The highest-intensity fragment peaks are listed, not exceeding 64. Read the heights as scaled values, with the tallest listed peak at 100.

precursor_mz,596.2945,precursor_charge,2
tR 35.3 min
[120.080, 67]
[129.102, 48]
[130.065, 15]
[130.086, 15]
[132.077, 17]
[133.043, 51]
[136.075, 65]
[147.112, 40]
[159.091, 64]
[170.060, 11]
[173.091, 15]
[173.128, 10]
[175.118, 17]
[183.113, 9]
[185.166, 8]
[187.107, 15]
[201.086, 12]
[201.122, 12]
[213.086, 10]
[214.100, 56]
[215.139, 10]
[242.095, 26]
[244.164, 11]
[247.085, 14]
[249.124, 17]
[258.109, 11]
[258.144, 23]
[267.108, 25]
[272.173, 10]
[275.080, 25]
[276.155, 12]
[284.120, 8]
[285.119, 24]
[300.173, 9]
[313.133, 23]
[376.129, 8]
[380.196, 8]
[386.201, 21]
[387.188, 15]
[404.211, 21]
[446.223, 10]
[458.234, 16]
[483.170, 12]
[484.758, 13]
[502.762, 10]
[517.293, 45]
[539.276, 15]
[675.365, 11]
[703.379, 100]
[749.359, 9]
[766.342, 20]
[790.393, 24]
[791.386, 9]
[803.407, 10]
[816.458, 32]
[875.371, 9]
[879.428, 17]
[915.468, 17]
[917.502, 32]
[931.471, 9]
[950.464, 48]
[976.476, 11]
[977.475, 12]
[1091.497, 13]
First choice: GGC(+57.02)TIWLQEK
Estimated confidence: 99%
Modified residues: carbamidomethylation on C3
Molecular formula: C52H82N14O16S
Intensity explained: 42%
Protein match: ATP-dependent RNA helicase DDX1 (CELE_Y55F3BR.1, Q9N341)
Residues: 637-646
Organism: Caenorhabditis elegans
Annotated peaks: 703.379 y5, 159.091 W immonium, 133.043 C(cam) immonium, 129.102 y1-H2O, 517.293 y4, 147.112 y1, 917.502 y7, 816.458 y6, 275.080 b3, 258.144 y2-H2O, 404.211 y3, 386.201 y3-H2O, 387.188 y3-NH3, 130.086 y1-NH3, 539.276 y8^2, 247.085 a3, 276.155 y2, 376.129 b4

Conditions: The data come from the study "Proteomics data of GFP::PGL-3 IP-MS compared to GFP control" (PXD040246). The sample was sourced from Caenorhabditis elegans. Cleaved with trypsin. Run on Orbitrap Exploris 480, fragmented with HCD.